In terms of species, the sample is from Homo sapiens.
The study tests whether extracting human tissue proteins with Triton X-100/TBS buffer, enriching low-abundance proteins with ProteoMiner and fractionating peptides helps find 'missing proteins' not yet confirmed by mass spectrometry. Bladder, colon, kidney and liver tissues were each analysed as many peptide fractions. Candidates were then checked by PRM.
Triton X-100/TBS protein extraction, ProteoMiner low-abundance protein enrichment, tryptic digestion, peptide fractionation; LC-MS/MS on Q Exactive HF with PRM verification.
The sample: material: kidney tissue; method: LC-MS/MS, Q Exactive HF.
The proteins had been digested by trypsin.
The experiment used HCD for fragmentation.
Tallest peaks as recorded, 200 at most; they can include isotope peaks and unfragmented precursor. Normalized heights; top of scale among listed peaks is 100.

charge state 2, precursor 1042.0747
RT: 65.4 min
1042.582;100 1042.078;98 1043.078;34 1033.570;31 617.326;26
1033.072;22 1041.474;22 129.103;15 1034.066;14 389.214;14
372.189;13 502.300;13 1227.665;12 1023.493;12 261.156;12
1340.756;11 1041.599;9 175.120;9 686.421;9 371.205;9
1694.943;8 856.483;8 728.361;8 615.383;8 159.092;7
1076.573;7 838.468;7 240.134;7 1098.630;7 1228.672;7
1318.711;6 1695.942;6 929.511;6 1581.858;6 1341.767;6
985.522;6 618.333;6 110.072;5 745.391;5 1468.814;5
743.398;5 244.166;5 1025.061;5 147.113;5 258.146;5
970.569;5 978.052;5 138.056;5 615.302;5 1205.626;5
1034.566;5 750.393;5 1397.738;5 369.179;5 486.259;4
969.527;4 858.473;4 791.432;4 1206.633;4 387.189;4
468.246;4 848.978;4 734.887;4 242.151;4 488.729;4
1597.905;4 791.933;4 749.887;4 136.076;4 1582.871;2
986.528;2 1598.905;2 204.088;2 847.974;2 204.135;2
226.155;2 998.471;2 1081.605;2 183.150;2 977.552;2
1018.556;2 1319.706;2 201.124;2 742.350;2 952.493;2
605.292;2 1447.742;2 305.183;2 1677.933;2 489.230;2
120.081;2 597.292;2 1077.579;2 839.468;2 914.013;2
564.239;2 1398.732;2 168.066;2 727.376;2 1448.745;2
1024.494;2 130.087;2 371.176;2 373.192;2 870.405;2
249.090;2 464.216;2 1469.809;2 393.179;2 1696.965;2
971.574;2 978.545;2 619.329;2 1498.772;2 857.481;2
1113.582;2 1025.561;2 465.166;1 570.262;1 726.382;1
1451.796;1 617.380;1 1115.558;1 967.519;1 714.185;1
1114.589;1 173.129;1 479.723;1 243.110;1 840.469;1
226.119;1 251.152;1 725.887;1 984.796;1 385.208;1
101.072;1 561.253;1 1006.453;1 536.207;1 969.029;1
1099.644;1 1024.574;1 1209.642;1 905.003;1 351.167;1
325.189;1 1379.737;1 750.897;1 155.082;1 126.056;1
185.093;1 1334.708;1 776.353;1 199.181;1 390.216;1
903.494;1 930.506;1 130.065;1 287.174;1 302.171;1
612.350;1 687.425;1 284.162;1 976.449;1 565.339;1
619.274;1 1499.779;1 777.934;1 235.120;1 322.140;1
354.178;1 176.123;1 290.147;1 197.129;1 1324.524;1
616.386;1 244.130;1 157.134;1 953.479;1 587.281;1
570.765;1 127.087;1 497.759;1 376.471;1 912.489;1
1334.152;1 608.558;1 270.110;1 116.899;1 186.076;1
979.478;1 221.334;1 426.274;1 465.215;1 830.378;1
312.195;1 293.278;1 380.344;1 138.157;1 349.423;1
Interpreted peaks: 101.072 (Imm-Q) | 129.103 (y1-H2O) | 130.087 (y1-NH3) | 147.113 (y1) | 240.134 (b2-H2O) | 242.151 (int(IQ)) | 243.110 (int(QN)) | 244.130 (y2-NH3) | 258.146 (b2) | 261.156 (y2) | 369.179 (b3-H2O) | 371.205 (y3-H2O) | 372.189 (y3-NH3) | 373.192 (y3-NH3 13C) | 387.189 (b3) | 389.214 (y3) | 390.216 (y3 13C) | 426.274 (int(ALIQ)) | 468.246 (b4-H2O) | 486.259 (b4) | 502.300 (y4) | 597.292 (b5-H2O) | 615.302 (b5) | 615.383 (y5) | 616.386 (y5 13C) | 686.421 (y6) | 687.425 (y6 13C) | 725.887 (b13-H2O++) | 726.382 (b13-NH3++) | 734.887 (b13++) | 743.398 (b6) | 791.432 (b14++) | 791.933 (b14++ 13C) | 838.468 (b7-H2O) | 839.468 (b7-H2O 13C) | 840.469 (b7-H2O 13C2) | 847.974 (b15++) | 848.978 (y15++) | 856.483 (b7) | 857.481 (b7 13C) | 903.494 (b16-NH3++) | 905.003 (y16-NH3++) | 967.519 (b8-H2O) | 969.029 (b17++) | 970.569 (y9) | 971.574 (y9 13C) | 977.552 (y17++) | 978.052 (y17++ 13C) | 978.545 (y17++ 13C2) | 985.522 (b8) | 986.528 (b8 13C) | 1033.072 (parent-H2O++) | 1033.570 (parent-NH3++) | 1034.066 (parent-NH3++ 13C) | 1034.566 (parent-NH3++ 13C2) | 1042.078 (parent++) | 1042.582 (parent++ 13C) | 1043.078 (parent++ 13C2) | 1081.605 (y10-NH3) | 1098.630 (y10) | 1113.582 (b9) | 1114.589 (b9 13C) | 1227.665 (y11) | 1228.672 (y11 13C) | 1340.756 (y12) | 1341.767 (y12 13C) | 1379.737 (b12-H2O) | 1397.738 (b12) | 1398.732 (b12 13C) | 1581.858 (b14) | 1582.871 (b14 13C) | 1597.905 (y14) | 1598.905 (y14 13C) | 1677.933 (b15-NH3) | 1694.943 (b15) | 1695.942 (b15 13C)
Candidates, best first:
* EKEVEKIEQNGLALIQNK - 99%
Modifications: none
Molecular formula: C90H155N25O31
Theoretical neutral mass: 2082.1321 Da
Share of listed intensity explained: 66%
Backbone bonds with an ion: 15 of 17
Protein: Nesprin-1 (SYNE1, Q8NF91)
Position in protein: 7075-7092
Taxon: Homo sapiens
Measured neutral mass: 2082.135 Da